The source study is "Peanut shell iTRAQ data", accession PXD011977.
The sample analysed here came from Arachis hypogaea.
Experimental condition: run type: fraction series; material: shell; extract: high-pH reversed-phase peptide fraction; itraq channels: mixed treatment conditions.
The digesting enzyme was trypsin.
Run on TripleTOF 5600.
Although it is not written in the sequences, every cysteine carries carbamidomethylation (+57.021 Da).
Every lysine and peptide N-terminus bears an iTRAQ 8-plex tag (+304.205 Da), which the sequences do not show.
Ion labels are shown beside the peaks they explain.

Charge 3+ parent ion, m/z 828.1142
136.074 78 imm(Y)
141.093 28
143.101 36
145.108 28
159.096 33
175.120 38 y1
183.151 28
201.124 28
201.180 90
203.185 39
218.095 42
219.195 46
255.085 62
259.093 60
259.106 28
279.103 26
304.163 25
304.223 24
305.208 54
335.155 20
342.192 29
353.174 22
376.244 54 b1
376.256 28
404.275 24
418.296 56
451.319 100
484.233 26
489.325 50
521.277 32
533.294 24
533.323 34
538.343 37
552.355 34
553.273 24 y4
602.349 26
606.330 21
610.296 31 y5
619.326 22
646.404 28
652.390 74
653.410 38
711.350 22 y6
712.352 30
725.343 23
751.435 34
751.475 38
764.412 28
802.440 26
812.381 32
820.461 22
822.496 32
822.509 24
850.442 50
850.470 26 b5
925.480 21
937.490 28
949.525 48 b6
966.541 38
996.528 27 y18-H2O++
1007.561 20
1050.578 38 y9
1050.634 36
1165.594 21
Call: APVYDVPSAIDILLTGSYQR
Match confidence: medium
Other contenders: none close
Observed mass: 2481.321 Da